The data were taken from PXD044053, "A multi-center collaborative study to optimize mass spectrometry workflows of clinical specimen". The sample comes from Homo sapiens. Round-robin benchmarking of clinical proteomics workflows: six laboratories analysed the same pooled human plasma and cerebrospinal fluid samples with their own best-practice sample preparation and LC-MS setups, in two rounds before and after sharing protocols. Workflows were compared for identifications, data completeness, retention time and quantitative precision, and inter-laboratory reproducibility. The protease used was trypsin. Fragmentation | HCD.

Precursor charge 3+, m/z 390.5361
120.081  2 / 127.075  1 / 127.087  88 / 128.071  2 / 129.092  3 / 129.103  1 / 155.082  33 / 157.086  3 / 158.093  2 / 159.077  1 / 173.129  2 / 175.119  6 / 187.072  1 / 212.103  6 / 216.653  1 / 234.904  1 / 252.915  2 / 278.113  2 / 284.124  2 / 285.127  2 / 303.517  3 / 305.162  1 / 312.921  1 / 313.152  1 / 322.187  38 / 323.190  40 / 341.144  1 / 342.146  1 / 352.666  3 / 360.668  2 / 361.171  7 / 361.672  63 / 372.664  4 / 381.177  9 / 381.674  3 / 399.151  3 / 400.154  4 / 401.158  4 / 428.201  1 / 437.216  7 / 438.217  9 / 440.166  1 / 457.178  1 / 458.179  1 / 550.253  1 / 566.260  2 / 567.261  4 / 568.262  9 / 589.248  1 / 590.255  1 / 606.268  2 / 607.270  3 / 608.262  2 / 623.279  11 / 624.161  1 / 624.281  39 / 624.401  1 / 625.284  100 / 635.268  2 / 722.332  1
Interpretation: GEPGNIGFPGPK (65%)
Neutral mass: 1168.586 Da
Interpreted peaks: {"b2+": 187.07, "b3+": 284.12, "b4+": 341.14, "b6+": 568.26, "b7+": 625.28, "y1-H2O+": 129.10, "b6-H2O+": 550.25, "b7-NH3+": 608.26, "a2+": 159.08, "a4+": 313.15, "immonium F": 120.08}